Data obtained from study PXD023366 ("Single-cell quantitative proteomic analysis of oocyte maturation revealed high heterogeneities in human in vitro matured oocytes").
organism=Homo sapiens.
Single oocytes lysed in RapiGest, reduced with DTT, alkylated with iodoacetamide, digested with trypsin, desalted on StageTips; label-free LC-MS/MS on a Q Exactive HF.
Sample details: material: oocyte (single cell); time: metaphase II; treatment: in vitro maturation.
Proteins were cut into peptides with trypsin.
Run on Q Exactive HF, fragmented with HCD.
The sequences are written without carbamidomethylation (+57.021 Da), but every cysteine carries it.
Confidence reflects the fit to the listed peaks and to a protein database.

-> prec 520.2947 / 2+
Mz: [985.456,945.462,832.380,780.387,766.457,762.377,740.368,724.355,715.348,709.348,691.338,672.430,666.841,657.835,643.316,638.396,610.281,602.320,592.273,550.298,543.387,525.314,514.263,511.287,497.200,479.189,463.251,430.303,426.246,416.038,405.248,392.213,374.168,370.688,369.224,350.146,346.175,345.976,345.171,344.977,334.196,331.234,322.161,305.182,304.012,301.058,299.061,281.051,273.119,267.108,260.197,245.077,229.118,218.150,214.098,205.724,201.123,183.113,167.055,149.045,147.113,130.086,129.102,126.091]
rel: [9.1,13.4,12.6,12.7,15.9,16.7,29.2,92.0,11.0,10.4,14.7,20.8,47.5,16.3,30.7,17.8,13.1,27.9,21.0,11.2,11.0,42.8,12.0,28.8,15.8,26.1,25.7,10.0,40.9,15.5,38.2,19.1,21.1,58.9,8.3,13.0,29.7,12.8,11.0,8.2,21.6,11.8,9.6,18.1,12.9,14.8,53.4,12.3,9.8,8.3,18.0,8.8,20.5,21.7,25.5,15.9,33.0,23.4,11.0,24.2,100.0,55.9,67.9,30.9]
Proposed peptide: ETHEIVALK [firm]
Calculated mass: 1038.5710 Da; Cleavages seen: 7 of 8; Precursor neutral mass: 1038.575 Da; Order not fixed by the main ion series: E1-T2
What each peak is:
y1	147.113
y2	260.197
y3	331.234
y4	430.303
y5	543.387
y6	672.430
y7++	405.248
b4	497.200
b5	610.281
b6	709.348
b7	780.387
y1-H2O	129.102
y1-NH3	130.086
b3-H2O	350.146
b4-H2O	479.189
b5-H2O	592.273
b6-H2O	691.338
b6-H2O++	346.175
b7-H2O	762.377
parent-H2O++	511.287